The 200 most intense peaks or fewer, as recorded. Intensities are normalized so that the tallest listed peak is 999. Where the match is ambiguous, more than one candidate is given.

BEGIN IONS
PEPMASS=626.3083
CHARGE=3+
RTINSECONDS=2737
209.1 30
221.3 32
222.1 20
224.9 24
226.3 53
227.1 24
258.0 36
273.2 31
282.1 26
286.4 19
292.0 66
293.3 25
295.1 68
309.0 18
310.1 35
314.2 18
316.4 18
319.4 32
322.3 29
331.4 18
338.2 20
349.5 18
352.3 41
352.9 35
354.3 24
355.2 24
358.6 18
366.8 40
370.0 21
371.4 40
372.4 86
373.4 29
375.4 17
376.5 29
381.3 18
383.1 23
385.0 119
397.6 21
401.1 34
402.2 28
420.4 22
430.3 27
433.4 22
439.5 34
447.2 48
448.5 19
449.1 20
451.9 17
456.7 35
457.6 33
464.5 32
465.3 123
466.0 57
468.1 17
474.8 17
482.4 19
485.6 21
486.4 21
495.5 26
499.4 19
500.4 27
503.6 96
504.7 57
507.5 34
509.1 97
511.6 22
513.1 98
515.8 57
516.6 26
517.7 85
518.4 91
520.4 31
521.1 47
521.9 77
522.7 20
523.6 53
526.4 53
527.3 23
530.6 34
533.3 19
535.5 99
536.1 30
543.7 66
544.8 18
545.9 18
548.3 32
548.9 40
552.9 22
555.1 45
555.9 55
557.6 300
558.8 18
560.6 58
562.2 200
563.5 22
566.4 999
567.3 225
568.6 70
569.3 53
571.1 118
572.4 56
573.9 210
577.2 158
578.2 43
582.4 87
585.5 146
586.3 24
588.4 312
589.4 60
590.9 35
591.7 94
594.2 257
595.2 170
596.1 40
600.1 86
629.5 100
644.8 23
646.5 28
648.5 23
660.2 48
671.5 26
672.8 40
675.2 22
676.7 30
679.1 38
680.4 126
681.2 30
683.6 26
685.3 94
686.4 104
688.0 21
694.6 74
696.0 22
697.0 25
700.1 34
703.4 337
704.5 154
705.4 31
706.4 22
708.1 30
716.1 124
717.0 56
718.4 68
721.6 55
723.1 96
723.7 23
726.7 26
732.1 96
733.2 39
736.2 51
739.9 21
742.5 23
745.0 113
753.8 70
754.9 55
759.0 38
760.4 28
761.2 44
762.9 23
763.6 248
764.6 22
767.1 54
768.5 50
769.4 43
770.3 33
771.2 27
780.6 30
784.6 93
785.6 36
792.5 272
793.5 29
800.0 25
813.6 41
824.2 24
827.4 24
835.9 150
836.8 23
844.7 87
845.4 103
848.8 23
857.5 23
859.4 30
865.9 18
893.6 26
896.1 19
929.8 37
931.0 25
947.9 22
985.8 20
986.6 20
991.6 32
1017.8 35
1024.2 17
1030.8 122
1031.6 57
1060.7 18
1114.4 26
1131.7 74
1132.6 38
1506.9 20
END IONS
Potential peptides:
- DGHHAAR[Deamidated]TTHYGSLPQK - high, 90%
Chemical formula: C80H121N27O26 | Theoretical neutral mass: 1875.8976 Da | Error: +2.9 ppm | Cleavages seen: 10 of 16 | Order taken from the database: G2-H3, A6-R7, T9-H10, S13-L14, P15-K17
Annotated peaks: 372.4 (y3 +PQK) | 572.4 (y5 +SL) | 629.5 (y6 +G) | 792.5 (y7 +Y) | 1030.8 (y9 +TH) | 1131.7 (y10 +T) | 566.4 (y10(2+)) | 680.4 (y12(2+) +AR[Deamidated]) | 716.1 (y13(2+) +A) | 784.6 (y14(2+) +H) | 588.4 (y16(3+) +GH) | 310.1 (b3 +DGH) | 518.4 (b5 +HA) | 557.6 (y10-18(2+)) | 465.3 (y8(2+) or b13(3+)) | 373.4 (y3 isotope) | 793.5 (y7 isotope) | 1031.6 (y9 isotope) | 1132.6 (y10 isotope)

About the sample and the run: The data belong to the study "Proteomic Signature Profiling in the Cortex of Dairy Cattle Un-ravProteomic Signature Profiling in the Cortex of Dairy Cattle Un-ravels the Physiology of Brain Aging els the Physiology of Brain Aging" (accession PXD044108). Sample species: Bos taurus. Sample details: material: brain cortex; health: healthy; treatment: adult (7-12 years). The digest was prepared with trypsin. Acquisition: CID on LTQ Orbitrap. Low-resolution MS/MS; allow 0.5 m/z on fragment masses.